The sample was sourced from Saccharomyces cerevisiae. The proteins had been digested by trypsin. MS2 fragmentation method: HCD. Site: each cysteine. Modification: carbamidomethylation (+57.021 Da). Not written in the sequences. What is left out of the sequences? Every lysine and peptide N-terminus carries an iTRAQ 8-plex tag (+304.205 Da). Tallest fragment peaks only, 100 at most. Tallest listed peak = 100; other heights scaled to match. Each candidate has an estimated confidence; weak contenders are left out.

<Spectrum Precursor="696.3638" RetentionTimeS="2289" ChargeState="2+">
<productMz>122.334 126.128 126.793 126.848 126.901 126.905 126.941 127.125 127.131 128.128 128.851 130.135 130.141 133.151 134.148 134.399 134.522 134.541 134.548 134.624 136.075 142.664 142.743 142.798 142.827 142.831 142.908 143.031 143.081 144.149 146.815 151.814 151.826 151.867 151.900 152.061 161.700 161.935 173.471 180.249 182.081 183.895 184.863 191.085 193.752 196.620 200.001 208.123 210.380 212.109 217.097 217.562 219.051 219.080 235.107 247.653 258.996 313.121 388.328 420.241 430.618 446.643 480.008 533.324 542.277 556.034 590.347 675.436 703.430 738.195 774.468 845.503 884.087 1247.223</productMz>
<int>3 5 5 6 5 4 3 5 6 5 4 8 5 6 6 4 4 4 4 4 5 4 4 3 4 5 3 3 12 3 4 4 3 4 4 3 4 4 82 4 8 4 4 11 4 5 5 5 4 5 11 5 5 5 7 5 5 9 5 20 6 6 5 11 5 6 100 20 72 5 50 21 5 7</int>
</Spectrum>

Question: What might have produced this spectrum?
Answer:
- DLGIAAFSMY | 0.99

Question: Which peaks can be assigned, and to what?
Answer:
| m/z | ion |
|---|---|
| 182.081 | y1 |
| 313.121 | y2 |
| 420.241 | b1 |
| 533.324 | b2 |
| 590.347 | b3 |
| 703.430 | b4 |
| 774.468 | b5 |
| 845.503 | b6 |
| 675.436 | a4 |
| 143.081 | int. AA |
| 191.085 | int. SM-CO |
| 217.097 | int. FS-H2O |
| 219.080 | int. SM |
| 235.107 | int. FS |
| 136.075 | imm Y |

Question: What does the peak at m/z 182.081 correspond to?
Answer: The signal at m/z 182.081 corresponds to y1, namely the last residue (Y), charge 1+.

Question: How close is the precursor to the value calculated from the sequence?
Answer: The calculated value is m/z 696.3627, and the resulting error is +1.5 ppm.

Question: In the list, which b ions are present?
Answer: b1, b2, b3, b4, b5 and b6.